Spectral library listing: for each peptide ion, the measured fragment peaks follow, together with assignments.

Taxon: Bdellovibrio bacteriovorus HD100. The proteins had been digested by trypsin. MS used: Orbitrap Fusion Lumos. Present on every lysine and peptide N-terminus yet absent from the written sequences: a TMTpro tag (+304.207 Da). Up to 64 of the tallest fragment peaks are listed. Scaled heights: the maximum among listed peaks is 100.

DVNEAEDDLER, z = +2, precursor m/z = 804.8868
1447.6299,100
417.2456,96 = y3
532.2718,88 = y4
1453.6473,86
414.3014,79
1189.5315,78 = y10
1449.6294,73
420.2411,51 = b1
1192.5272,42 = b8
175.1186,41 = y1
762.3950,34 = b4
847.3783,32 = y7
413.2987,30
1077.5023,24 = b7
647.2989,24 = y5
633.3523,18 = b3
1430.6100,18
519.3085,17 = b2
226.8219,16
1090.4647,16 = y9
1436.6205,15
833.4323,15 = b5
796.3763,15 = precursor-NH3^2+
795.8804,13 = precursor-H2O^2+
1379.6056,12
962.4719,12 = b6
976.4240,12 = y8
381.7013,11
1304.5603,11
230.1702,10
1376.5979,9
287.1340,8 = y2-NH3
1073.4371,8 = y9-NH3
776.3400,7 = y6
304.1610,7 = y2
269.1239,6
734.4001,6 = a4
1305.5952,6
400.2184,5 = y3-NH3
305.2144,4 = tag ion
491.3167,4 = a2
427.2291,4
360.1028,4 = int. EDD
515.2461,3 = y4-NH3
1361.5848,3
342.0926,3 = int. EDD-H2O
233.1807,3
1287.5309,3
244.0918,3 = int. NE
630.2730,3 = y5-NH3
1273.5209,3
745.3760,3
958.4131,3 = y8-H2O
473.1834,3
1171.5187,2 = y10-H2O
1174.5154,2 = b8-H2O
322.2418,2
745.4529,2
783.8787,2
397.1697,2
431.1405,2 = int. AEDD
1286.5571,2
514.2559,2 = y4-H2O
1175.4978,2 = b8-NH3
Confidence in the match: 0.99

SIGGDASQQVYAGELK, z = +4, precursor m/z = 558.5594
451.3196,100 = y1
734.4001,48 = b5
564.4042,28 = y2
392.2458,23 = b1
226.8295,21
805.4351,20 = b6
226.8135,19
505.3305,18 = b2
574.7928,17
892.4691,14 = b7
136.0756,13 = imm(Y)
619.3738,13 = b4
750.4703,12 = y4
821.5078,10 = y5
546.3564,10
403.2219,10
305.2143,10 = tag ion
562.3516,10 = b3
659.4404,9
624.3335,8
1020.5295,8 = b8
985.5735,8 = y6 isotope
446.7380,8
187.0710,8 = int. DA
522.3548,7
216.0974,6 = int. SQ
984.5735,6 = y6
230.0770,6 = int. GGD
282.7054,6 = y2^2+
339.1657,6
257.1244,6 = int. QQ
450.3184,6
638.3475,5
565.7924,5
240.0978,5
693.4464,5 = y3
874.4540,5 = b7-H2O
200.1391,5
726.3794,5
501.7632,5
330.2242,5
344.1553,4 = int. SQQ
367.7037,4
310.1906,4
733.3933,4
388.2870,4
421.7562,4
404.2825,4
292.1293,4 = int. YAG
708.3668,4
235.1079,4 = int. YA
327.1284,4
745.5283,4
391.1983,4 = int. QVY
430.7601,4
477.3339,4 = a2
773.4798,4
1808.0365,4
1219.0736,4
804.4368,4
777.4426,3 = a6
1148.5833,3 = b9
1973.2811,3
Confidence in the match: 0.99

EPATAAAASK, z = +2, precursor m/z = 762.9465
226.8217,100
434.2566,61 = b1
1091.6339,40 = y9
1364.7466,26
538.3513,22 = y2
916.5012,20 = b7
1363.7568,16
406.2618,15 = a1
680.4257,13 = y4
305.2139,13 = tag ion
845.4683,12 = b6
609.3881,12 = y3
468.2758,11
923.5466,11 = y7
753.9421,10 = precursor-H2O^2+
751.4651,10 = y5
774.4326,9 = b5
451.3185,9 = y1
1369.7688,9
1368.7659,9
987.5358,8 = b8
822.4985,7 = y6
602.3459,7 = b3
1346.7460,7
930.5184,7
1160.8794,7
477.0174,7
659.8522,6
230.1706,6
200.4306,6
711.8546,6
230.7098,5
549.5201,5
Confidence in the match: 0.99